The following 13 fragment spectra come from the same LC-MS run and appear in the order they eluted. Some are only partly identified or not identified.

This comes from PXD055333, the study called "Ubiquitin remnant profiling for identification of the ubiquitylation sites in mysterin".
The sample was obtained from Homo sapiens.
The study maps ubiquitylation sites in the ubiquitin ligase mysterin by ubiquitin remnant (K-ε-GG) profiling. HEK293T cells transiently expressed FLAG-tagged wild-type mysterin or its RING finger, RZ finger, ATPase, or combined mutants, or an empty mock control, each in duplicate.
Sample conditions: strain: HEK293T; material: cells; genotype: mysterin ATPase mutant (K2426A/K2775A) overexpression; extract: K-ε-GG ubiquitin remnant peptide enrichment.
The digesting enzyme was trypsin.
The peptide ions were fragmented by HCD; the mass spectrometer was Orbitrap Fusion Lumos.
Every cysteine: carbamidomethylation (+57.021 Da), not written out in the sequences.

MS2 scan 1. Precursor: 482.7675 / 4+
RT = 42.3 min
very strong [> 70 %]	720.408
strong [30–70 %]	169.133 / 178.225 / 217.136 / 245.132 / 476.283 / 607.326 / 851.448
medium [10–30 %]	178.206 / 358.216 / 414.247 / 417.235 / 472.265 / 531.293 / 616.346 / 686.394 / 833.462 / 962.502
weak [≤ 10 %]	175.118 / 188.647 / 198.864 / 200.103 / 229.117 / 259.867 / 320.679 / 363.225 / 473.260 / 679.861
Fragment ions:
y4+	414.247
y10++	531.293
y12++	616.346
y8+	833.462
y9+	962.502
y8++	417.235
y7+	686.394
y1+	175.118
Proposed peptides:
- GRPSGK[GG]GIVEFSGKPAAR 90%
Formula: C83H138N28O25 | Theoretical neutral mass: 1927.0388 Da | Precursor mass error: +1.1 ppm | Bonds covered: 7 of 17 | Protein's organism: Homo sapiens | Order not shown by the fragments: G1-K6, G7-I8, S12-K14, P15-A17

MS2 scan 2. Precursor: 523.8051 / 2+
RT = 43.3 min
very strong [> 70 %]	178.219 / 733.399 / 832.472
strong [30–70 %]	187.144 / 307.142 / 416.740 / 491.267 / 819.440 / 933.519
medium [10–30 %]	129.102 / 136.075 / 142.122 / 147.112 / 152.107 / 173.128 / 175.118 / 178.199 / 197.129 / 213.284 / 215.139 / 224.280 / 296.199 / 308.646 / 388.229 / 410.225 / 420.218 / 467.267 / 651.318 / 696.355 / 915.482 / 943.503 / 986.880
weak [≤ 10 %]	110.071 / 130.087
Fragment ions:
y6+	832.472
y5+	733.399
y4+	491.267
y7+	933.519
a2+	187.144
y2+	307.142
y6++	416.740
y1-H2O+	129.102
b2+	215.139
b2-H2O+	197.129
y7++	467.267
y1+	147.112
b3-H2O+	296.199
y1-NH3+	130.087
Proposed peptides:
- LTVK[GG]ALCK 99%
Formula: C45H83N13O13S | Theoretical neutral mass: 1045.5954 Da | Precursor mass error: +0.2 ppm | Bonds covered: 6 of 7 | Protein's organism: Homo sapiens | Order not shown by the fragments: A5-L6

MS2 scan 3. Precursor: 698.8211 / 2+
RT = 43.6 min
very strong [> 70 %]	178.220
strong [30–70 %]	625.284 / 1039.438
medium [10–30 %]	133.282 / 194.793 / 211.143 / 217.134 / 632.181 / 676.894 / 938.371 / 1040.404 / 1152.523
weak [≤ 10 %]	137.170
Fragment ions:
y8+	1039.438
y10++	625.284
a2+	217.134
y9+	1152.523
y7+	938.371
Proposed peptides:
- FPLTCDGCGK[GG]K 65%
- FPLTCDGCGKK[GG] 20%
The fragments leave the site open.
Protein's organism: Homo sapiens

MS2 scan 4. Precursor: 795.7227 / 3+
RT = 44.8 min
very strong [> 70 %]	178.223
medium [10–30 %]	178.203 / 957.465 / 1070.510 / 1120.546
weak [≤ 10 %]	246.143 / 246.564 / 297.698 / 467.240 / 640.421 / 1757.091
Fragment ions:
y9+	957.465
b21++	1070.510
Proposed peptides:
- [Acetyl]-MAARDELGLGGDSLEAM[Oxidation]PVPAAR 35%
- [Acetyl]-M[Oxidation]AARDELGLGGDSLEAMPVPAAR 25%
- none of these 40%
The fragments leave the site open.

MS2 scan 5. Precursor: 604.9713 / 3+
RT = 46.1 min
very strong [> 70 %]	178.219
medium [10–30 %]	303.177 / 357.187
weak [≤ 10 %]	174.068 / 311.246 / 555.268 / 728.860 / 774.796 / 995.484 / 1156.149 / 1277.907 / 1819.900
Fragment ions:
y2+	303.177
b3+	357.187
y12++	728.860
y8+	995.484
y9++	555.268
Proposed peptides:
- GGK[GG]YAINPHLTEDQR 90%
Formula: C77H121N25O26 | Theoretical neutral mass: 1811.8915 Da | Precursor mass error: +0.3 ppm | Bonds covered: 4 of 14 | Protein's organism: Homo sapiens | Order not shown by the fragments: G1-K3, Y4-I6, P8-D13, Q14-R15

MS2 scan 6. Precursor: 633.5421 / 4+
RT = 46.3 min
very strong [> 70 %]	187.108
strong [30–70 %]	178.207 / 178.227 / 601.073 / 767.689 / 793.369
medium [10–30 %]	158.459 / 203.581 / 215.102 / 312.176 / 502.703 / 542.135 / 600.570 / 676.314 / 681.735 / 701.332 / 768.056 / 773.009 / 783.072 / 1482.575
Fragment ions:
a2+	187.108
y6+	793.369
y10++	676.314
y17+++	773.009
b2+	215.102
y15+++	701.332
y2+	312.176
Proposed peptides:
- DVTNNQEK[GG]HFYTFTNEHHR 90%
Formula: C109H155N35O36 | Theoretical neutral mass: 2530.1374 Da | Precursor mass error: +0.7 ppm | Bonds covered: 5 of 18 | Protein's organism: Homo sapiens | Order not shown by the fragments: D1-V2, T3-N4, N5-H9, F10-F13, T14-H17, H18-R19

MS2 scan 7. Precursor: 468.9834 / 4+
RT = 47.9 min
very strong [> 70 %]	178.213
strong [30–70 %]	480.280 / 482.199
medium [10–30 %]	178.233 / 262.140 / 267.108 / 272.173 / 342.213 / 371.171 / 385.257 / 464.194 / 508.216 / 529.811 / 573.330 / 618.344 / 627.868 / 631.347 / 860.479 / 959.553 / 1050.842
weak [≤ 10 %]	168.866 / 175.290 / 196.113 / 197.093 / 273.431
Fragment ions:
b4+	482.199
y7++	480.280
y9++	573.330
b2+	267.108
y6+	860.479
y7+	959.553
y5+	618.344
b4-H2O+	464.194
y2+	262.140
y8++	529.811
int(VK[GG])	342.213
Proposed peptides:
- HESQMDSVVK[GG]DLKDK 98%
Formula: C77H129N23O29S | Theoretical neutral mass: 1871.9047 Da | Precursor mass error: -0.1 ppm | Bonds covered: 8 of 14 | Protein's organism: Homo sapiens | Order not shown by the fragments: H1-E2, S3-Q4, M5-D6, D11-K13, D14-K15

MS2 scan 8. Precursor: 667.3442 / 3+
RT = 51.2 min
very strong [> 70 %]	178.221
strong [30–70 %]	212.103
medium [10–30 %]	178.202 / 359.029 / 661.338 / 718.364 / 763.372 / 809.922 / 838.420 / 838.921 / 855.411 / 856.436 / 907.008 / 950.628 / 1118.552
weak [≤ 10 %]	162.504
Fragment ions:
b2+	212.103
parent-H2O+++	661.338
y14++ isotope	838.921
y14++	838.420
b13++	763.372
y6+	718.364
Proposed peptides:
- PNIK[GG]IFSGSSHQDLSQK 90%
Formula: C86H138N26O29 | Theoretical neutral mass: 1999.0123 Da | Precursor mass error: -0.8 ppm | Bonds covered: 4 of 16 | Order not shown by the fragments: P1-N2, K4-H11, Q12-D13, L14-K17

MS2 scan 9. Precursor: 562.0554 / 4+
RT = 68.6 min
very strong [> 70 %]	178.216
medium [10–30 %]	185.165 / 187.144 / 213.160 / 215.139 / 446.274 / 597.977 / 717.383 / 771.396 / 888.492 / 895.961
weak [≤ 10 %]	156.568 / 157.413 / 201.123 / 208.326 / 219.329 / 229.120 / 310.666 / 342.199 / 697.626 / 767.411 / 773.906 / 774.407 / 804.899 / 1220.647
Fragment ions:
a2+	185.165
y14++	895.961
b2+	213.160
y7+	888.492
y12++ isotope	774.407
y12++	773.906
b3+	342.199
Proposed peptides:
- IVEIPFNSTNK[GG]YQLSIHK 90%
Formula: C102H161N27O30 | Theoretical neutral mass: 2244.1903 Da | Precursor mass error: +1.0 ppm | Bonds covered: 5 of 17 | Protein's organism: Homo sapiens | Order not shown by the fragments: I1-V2, P5-F6, N7-K11, Y12-K18

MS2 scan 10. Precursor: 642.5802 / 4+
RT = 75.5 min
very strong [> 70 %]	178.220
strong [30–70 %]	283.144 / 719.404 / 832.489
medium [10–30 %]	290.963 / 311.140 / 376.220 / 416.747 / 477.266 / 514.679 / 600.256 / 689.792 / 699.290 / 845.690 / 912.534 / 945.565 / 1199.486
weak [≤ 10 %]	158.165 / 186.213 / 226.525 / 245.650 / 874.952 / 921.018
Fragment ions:
a2+	283.144
y6+	832.489
y5+	719.404
y7+	945.565
y4+	477.266
y6++	416.747
y3+	376.220
b2+	311.140
Proposed peptides:
- FYFQCEGHEPTLLLIK[GG]TTQK 90%
Formula: C117H179N29O34S | Theoretical neutral mass: 2566.2890 Da | Precursor mass error: +1.1 ppm | Bonds covered: 6 of 19 | Protein's organism: Homo sapiens | Order not shown by the fragments: F1-Y2, F3-L13, T18-K20

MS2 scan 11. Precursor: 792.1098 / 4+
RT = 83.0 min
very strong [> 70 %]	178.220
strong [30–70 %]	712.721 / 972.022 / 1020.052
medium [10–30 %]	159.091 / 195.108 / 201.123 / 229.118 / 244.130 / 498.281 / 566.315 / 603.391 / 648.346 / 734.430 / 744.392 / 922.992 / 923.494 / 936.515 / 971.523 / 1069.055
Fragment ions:
a2+	201.123
y7+	936.515
y10-NH3++	648.346
y5+	734.430
b2+	229.118
y4+	603.391
Proposed peptides:
- VECYDYDNDGSHDLIGTFQTTMTK[GG]LK 55%
- none of these 45%

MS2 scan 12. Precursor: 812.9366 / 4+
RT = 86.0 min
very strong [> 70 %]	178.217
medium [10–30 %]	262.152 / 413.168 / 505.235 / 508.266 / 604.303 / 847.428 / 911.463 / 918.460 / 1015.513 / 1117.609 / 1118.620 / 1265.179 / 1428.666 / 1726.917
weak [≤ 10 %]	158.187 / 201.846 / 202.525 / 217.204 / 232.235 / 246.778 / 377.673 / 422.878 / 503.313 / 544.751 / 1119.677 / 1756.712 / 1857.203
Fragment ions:
y10+	1015.513
y5+	604.303
y8+	847.428
int(PGEE)	413.168
b18++	1117.609
y2+	262.152
b22-NH3++	1265.179
y9+	918.460
y4+	505.235
y10++	508.266
b9++	503.313
Proposed peptides:
- LKPVHGLIFLFK[GG]WQPGEEPAGSVVQDSR 50%
- LK[GG]PVHGLIFLFKWQPGEEPAGSVVQDSR 40%
The fragments leave the site open.
Protein's organism: Homo sapiens

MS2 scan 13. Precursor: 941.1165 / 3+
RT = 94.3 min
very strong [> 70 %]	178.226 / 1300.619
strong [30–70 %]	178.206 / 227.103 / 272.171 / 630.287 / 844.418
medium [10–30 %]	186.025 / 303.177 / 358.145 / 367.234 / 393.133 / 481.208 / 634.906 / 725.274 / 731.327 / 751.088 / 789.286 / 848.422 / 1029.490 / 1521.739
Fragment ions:
y11+	1300.619
y7+	844.418
y5+	630.287
b13+	1521.739
y2+	303.177
y6+	731.327
int(PEM)	358.145
int(M[Oxidation]FVS)	481.208
Proposed peptides:
- AGM[Oxidation]FVSK[GG]FFGGYVPEMVLTPDDQR 60%
- none of these 40%